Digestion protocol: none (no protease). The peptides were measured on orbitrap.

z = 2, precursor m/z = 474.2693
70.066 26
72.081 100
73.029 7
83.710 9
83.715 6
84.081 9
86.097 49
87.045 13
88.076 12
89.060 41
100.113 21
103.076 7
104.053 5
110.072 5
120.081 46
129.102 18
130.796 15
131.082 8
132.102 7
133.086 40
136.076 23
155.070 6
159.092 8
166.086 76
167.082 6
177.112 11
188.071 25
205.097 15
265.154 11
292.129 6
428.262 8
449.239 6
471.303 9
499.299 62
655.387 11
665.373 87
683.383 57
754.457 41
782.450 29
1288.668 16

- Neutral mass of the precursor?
  Applying (m/z − 1.00728) × 2 yields 946.524 Da.

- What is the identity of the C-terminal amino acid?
  That is phenylalanine (F).

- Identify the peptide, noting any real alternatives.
  * RTVAAPSVF 99%

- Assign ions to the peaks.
  - 166.09: y1
- 265.15: y2
- 449.24: y4
- 428.26: b4
- 499.30: b5
- 683.38: b7
- 782.45: b8
- 665.37: b7-H2O
- 471.30: a5
- 655.39: a7
- 754.46: a8
- 70.07: imm(P)
- 72.08: imm(V)
- 120.08: imm(F)

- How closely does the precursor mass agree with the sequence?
  By calculation the m/z is 474.2691, which means an error of +0.5 ppm.

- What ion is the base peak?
  m/z 72.081 corresponds to imm(V), i.e. the immonium ion of valine.

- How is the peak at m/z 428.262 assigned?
  m/z 428.262, ion b4, the first 4 residues (RTVA), charge 1+.

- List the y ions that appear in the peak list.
  y1, y2 and y4.